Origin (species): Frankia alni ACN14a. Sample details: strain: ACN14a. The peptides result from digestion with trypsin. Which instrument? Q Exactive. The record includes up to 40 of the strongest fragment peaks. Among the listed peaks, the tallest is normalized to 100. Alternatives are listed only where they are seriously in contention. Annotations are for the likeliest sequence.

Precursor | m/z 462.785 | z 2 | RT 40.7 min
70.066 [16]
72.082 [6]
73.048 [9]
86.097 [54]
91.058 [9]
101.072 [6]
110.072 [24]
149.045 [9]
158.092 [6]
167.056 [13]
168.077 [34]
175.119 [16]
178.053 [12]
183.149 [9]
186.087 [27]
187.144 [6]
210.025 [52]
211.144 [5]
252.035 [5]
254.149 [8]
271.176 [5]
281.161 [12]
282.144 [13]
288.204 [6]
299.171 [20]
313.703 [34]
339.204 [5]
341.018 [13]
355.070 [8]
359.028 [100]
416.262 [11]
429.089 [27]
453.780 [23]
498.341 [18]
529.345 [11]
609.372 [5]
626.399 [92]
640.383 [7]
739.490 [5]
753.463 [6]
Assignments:
- 70.066: Imm-P
- 86.097: Imm-L/I
- 101.072: a1
- 158.092: a2
- 168.077: b2-H2O
- 175.119: y1
- 183.149: internal-IP-CO
- 186.087: b2
- 211.144: internal-IP
- 271.176: a3
- 281.161: b3-H2O
- 282.144: b3-NH3
- 288.204: y2
- 299.171: b3
- 313.703: y5^2
- 339.204: internal-PLQ
- 416.262: y3
- 453.780: precursor-H2O^2
- 529.345: y4
- 609.372: y5-NH3
- 626.399: y5
- 739.490: y6
Top hit: QGIPLQLR - almost certain
Modified residues: none
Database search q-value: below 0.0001
From protein: Methyltransferase (FRAAL1391, Q0RQX3)
Protein positions: 194-201
Species: Frankia alni